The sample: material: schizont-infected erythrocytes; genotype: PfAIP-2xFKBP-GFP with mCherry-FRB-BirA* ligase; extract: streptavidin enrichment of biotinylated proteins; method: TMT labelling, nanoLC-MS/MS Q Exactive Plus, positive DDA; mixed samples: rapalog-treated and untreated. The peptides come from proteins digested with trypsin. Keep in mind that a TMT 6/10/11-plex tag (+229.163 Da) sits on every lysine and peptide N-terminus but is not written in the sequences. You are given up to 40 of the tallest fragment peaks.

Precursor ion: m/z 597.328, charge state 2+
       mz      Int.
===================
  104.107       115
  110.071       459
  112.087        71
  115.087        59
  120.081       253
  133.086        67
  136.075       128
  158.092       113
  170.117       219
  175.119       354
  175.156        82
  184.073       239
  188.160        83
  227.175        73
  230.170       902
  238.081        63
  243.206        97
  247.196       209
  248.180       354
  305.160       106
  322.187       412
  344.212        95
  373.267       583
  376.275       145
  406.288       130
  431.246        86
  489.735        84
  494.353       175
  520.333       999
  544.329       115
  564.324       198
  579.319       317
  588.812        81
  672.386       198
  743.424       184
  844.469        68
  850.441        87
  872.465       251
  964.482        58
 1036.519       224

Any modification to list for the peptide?
The answer is no.

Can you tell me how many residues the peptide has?
The peptide has 8 residues.

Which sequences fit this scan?
NSLQAEFR - 0.99

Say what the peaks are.
112.09 -> Imm-R-NH3; 120.08 -> Imm-F; 158.09 -> y1-NH3; 175.12 -> y1; 230.17 -> intact tag; 305.16 -> y2-NH3; 322.19 -> y2; 344.21 -> b1; 431.25 -> b2; 544.33 -> b3; 588.81 -> precursor-NH3^2+; 672.39 -> b4; 743.42 -> b5; 844.47 -> a6; 850.44 -> y7; 872.47 -> b6

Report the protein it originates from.
glutamine--tRNA ligase (PF3D7_1331700, Q8IE10), residues 744 to 751.

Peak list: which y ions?
y1, y2 and y7.